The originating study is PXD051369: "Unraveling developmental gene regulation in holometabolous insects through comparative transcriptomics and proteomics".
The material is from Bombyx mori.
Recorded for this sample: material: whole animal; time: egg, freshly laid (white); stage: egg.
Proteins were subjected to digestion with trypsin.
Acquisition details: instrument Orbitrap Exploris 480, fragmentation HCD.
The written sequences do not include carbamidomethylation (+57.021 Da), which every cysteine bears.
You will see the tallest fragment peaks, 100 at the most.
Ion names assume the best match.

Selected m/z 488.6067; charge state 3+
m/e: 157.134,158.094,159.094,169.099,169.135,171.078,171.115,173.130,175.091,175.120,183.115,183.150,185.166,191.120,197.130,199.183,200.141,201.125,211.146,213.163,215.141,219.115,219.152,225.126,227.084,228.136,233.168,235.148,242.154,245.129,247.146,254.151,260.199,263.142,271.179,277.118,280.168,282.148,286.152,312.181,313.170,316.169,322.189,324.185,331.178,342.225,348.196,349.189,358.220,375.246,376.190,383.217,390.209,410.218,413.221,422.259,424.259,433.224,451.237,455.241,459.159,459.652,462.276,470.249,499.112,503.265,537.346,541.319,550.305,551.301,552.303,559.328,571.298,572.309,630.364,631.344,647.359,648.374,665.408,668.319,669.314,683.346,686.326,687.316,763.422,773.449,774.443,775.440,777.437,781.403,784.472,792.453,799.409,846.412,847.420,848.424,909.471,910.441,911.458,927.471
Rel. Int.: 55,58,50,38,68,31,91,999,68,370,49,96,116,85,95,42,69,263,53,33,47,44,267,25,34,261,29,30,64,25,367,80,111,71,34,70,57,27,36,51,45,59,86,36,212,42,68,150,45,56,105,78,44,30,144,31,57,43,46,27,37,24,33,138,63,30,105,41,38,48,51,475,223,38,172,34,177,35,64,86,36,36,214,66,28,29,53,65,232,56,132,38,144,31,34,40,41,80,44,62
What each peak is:
- y1-17, 158.094
- b2, 171.115
- y1, 175.120
- int. IS(-h2o)A, 254.151
- y5(2+), 286.152
- y2, 312.181
- y3, 383.217
- b5, 424.259
- y8-18(2+), 455.241
- y4, 470.249
- b6, 537.346
- y5, 571.298
- y12(2+), 647.359
- b7-17, 648.374
- b7, 665.408
- y6-18, 668.319
- y6, 686.326
- y7-18, 781.403
- y7, 799.409
- y8-18, 909.471
- y8-17, 910.441
- y8, 927.471
Peptide matches:
- GLIS(-h2o)ALQLDTSAHR (fairly high)
Molecular formula: C63H106N20O20
Matched intensity: 25%
Bond coverage: 10 of 13
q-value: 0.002
Measured neutral mass: 1462.798 Da
Order not shown by the fragments: G1-L2, I3-A5